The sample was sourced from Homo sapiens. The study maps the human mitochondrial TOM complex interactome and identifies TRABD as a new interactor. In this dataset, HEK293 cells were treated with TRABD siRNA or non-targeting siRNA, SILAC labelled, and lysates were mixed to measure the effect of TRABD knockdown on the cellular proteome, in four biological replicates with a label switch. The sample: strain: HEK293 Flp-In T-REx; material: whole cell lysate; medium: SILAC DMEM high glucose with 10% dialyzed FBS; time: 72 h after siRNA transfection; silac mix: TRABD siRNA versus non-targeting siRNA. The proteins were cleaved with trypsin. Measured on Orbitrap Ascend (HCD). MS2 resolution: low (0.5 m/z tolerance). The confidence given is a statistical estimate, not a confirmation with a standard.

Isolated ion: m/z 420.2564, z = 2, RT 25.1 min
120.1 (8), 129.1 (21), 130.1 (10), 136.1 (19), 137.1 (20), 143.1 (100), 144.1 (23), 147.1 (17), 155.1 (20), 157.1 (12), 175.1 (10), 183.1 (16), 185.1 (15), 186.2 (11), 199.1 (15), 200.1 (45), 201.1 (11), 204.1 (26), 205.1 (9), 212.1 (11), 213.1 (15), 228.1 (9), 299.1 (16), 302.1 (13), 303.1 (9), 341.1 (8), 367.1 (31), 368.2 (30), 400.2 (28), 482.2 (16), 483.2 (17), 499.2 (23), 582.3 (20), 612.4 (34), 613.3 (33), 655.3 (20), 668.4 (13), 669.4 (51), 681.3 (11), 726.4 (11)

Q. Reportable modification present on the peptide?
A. Yes, as follows: a heavy SILAC label on K8.

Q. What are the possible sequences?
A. NLLVTSGK[+8.0142]
Est. probability: 99%

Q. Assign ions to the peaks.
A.
  137.1 y_1-H2O
  155.1 y_1
  200.1 a_2
  212.1 y_2
  228.1 b_2
  299.1 y_3
  341.1 b_3
  400.2 y_4
  482.2 y_5-NH3
  499.2 y_5
  612.4 y_6
  668.4 b_7-NH3

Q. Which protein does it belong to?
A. WD repeat-containing protein 3 (WDR3, Q9UNX4), residues 162 to 169.